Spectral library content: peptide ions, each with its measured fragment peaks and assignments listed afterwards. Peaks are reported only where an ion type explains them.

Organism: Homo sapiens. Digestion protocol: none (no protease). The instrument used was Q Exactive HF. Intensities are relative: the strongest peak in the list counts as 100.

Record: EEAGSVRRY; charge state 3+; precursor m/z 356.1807
- 84.045:57 = immonium E-H2O
- 102.055:11 = a1
- 129.066:9 = internal AG
- 136.076:3 = immonium Y
- 231.098:4 = a2
- 241.082:7 = b2-H2O
- 332.181:2 = y5-NH3^2
- 338.178:4 = y2
- 477.257:8 = y3-NH3
- 576.325:6 = y4-NH3
- 663.357:6 = y5-NH3
- 680.383:7 = y5
- 720.378:19 = y6-NH3
- 737.404:61 = y6
- 791.412:6 = y7-NH3
- 808.442:100 = y7
- 919.473:28 = y8-H2O
- 937.484:13 = y8
Confidence: very high

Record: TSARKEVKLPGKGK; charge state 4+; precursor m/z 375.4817
- 129.102:77 = y1-H2O
- 130.086:5 = y1-NH3
- 147.113:6 = y1
- 161.092:9 = a2
- 186.124:12 = y2-H2O
- 189.087:4 = b2
- 204.134:12 = y2
- 283.176:15 = internal PGK
- 332.230:6 = y3
- 337.186:3 = b6^2
- 340.197:6 = internal PGKG
- 389.250:15 = y4
- 486.303:100 = y5
- 544.320:4 = b5
- 599.387:11 = y6
- 1310.825:6 = y12
- 1397.854:12 = y13
Confidence: very high